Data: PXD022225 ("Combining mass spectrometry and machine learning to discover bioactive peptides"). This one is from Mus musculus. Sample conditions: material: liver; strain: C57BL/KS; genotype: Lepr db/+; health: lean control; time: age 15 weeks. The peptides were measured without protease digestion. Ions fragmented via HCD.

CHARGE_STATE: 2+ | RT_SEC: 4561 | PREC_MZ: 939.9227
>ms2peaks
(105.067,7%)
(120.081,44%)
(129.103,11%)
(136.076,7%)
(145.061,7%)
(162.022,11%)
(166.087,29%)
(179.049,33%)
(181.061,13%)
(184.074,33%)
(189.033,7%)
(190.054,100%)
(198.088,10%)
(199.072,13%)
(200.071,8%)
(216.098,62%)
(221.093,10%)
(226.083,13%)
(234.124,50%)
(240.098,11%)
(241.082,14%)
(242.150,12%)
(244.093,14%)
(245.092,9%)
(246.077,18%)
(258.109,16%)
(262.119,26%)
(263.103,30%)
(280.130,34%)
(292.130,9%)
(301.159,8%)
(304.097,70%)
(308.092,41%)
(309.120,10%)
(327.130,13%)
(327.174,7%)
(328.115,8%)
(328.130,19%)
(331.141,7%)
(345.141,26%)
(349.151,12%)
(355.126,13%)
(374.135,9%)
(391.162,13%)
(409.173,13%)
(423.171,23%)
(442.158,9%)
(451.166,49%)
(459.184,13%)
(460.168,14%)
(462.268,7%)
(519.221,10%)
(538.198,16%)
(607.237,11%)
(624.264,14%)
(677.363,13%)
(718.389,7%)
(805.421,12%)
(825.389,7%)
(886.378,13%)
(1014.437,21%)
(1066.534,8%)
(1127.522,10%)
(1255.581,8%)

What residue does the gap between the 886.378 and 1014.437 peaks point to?
The step is 128.059; glutamine (Q) has residue mass 128.059 and matches it.

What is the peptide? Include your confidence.
(ac)-M(ox)NFSGKYQLQSQENF (almost certain)

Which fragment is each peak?
120.08  imm(F)
136.08  imm(Y)
145.06  SG internal
166.09  y1
190.05  b1
198.09  QS-H2O internal
216.10  QS internal
226.08  EN-H2O internal
240.10  b2-CH4SO
242.15  QL internal
244.09  EN internal
258.11  QE internal
262.12  y2-H2O
263.10  y2-NH3
280.13  y2
292.13  YQ internal
304.10  b2
327.13  SQE-H2O internal
331.14  NFS-H2O internal
345.14  SQE internal
349.15  NFS internal
391.16  y3-H2O
409.17  y3
423.17  a3
451.17  b3
459.18  SQEN internal
519.22  y4-H2O
538.20  b4
607.24  y5-NH3
624.26  y5
886.38  b7
1014.44  b8
1127.52  b9
1255.58  b10

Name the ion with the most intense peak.
The annotation at m/z 190.054 is b1, which stands for the first residue (M), charge 1+.

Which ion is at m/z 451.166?
m/z 451.166 corresponds to b3, i.e. the first 3 residues (MNF), charge 1+.

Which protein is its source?
Fatty acid-binding protein, liver (Fabp1, P12710), residues 1 to 15.